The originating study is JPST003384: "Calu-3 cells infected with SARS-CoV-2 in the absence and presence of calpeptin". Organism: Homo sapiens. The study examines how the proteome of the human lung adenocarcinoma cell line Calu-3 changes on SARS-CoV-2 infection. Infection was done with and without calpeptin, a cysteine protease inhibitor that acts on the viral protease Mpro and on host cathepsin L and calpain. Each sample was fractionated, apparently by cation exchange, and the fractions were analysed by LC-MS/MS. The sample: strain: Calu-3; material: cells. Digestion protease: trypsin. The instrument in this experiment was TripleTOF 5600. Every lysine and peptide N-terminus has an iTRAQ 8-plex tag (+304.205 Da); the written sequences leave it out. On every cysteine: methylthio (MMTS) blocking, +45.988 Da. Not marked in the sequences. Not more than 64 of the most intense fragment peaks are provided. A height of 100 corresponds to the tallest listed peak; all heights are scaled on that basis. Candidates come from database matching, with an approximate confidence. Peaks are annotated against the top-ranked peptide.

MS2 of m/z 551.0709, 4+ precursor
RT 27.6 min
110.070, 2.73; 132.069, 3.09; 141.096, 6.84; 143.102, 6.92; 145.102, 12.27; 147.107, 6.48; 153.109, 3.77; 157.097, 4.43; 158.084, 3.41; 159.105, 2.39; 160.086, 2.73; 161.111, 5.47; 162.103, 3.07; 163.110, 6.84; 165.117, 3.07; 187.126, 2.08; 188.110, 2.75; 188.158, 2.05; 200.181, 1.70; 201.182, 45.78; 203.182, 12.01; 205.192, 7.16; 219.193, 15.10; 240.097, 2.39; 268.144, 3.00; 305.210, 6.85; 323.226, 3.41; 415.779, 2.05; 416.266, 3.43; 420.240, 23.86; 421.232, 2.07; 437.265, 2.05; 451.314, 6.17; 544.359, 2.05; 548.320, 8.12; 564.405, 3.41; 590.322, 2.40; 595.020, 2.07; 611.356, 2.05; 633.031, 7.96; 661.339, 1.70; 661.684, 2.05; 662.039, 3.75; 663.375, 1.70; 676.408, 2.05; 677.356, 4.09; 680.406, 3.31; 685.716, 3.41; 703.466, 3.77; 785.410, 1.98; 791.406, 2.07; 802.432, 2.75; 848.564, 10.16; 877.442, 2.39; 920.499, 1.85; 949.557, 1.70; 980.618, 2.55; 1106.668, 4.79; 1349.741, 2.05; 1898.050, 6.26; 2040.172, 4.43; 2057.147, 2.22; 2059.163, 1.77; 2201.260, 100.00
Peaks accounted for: [(451.314, "y1+"), (564.405, "y2+"), (848.564, "y4+"), (1106.668, "y6+"), (1349.741, "y8+"), (420.240, "b1+"), (980.618, "b3+"), (548.320, "b4++"), (677.356, "b6++"), (703.466, "y3-NH3+"), (416.266, "y4-NH3++")]
Best candidate: DKQDEEQRLK, confident
Mods: only the fixed ones
Theoretical neutral mass: 2200.2580 Da
Error: -1.6 ppm
Bonds covered: 7 of 9
Source protein: Calreticulin (CALR, P27797)
Protein's organism: Homo sapiens
Precursor neutral mass: 2200.254 Da
Residues whose order the peaks leave open: Q7-R8